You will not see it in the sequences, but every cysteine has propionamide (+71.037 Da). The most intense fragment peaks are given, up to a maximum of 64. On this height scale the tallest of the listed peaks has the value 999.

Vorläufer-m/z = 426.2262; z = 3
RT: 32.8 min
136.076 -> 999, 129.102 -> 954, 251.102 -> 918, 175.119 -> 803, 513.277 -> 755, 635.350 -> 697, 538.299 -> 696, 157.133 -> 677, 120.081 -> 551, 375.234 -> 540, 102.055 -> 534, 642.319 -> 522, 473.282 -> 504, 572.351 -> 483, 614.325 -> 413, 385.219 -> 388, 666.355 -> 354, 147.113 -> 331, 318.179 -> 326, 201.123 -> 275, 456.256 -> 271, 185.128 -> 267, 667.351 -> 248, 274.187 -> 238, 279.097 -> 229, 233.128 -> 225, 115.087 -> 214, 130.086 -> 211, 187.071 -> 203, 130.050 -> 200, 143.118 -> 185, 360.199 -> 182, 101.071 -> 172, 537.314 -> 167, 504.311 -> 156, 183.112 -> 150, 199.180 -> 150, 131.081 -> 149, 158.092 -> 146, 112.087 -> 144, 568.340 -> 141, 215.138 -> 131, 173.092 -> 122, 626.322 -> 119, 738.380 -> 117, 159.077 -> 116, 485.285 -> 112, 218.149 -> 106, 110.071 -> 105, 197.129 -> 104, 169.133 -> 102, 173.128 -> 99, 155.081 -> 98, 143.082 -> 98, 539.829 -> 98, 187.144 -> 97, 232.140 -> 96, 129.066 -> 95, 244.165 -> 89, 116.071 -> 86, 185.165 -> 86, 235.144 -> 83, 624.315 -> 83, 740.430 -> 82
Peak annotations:
102.055  E immonium
112.087  R-NH3 immonium
136.076  Y immonium
158.092  y1-NH3
175.119  y1
274.187  y2
318.179  y5++
375.234  y3
385.219  b3
456.256  b4
485.285  a5
513.277  b5
538.299  y4
614.325  a6
624.315  b6-H2O
635.350  y5
642.319  b6
Matches: {"RLDAGEPYTVR": "confident, 99%"}
Mods: none | Molecular formula: C55H89N17O18 | Precursor error: -0.3 ppm | Explained intensity: 42% | Residues the ladder does not order: R1-D3

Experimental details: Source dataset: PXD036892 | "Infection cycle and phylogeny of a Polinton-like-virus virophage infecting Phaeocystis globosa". The study isolates and characterises a virophage (PgVV-14T) that co-infects the alga Phaeocystis globosa together with the giant virus PgV-14T. Proteomics was done on purified viral particles, a virophage-only lysate, and infected versus control cells at early, middle and late infection (4, 6 and 8 h). Sample details: method: Q Exactive HF. Protease for the digest: trypsin. These are HCD spectra.